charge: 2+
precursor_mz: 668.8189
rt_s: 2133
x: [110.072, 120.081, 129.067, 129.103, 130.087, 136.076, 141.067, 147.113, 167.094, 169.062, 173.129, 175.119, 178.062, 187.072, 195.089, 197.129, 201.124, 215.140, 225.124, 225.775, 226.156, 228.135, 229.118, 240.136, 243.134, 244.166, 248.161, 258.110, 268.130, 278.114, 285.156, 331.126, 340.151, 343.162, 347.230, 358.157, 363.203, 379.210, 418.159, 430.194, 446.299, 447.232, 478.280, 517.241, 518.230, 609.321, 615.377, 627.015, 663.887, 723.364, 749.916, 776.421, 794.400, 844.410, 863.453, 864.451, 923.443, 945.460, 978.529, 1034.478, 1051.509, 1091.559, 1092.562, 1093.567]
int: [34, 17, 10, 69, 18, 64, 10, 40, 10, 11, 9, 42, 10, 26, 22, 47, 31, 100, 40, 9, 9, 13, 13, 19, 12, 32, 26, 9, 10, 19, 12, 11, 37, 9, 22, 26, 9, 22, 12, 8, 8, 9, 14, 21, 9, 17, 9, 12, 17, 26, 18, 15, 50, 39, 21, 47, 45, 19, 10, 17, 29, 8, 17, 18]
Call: EGVQEANMVGFR (confidence 99%)
Elemental formula: C56H89N17O19S; Precursor mass error: -0.7 ppm; Measured neutral mass: 1335.623 Da; Residues the ladder does not order: E1-G2, G10-F11
Fragment matches:
120.081: imm. F
169.062: b2-H2O+
175.119: y1+
187.072: b2+
268.130: b3-H2O+
285.156: int. GVQ
379.210: y3+
478.280: y4+
609.321: y5+
723.364: y6+
794.400: y7+
923.443: y8+
1034.478: y9-NH3+
1051.509: y9+

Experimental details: Peptides were produced with trypsin as the protease. Fragmented by HCD.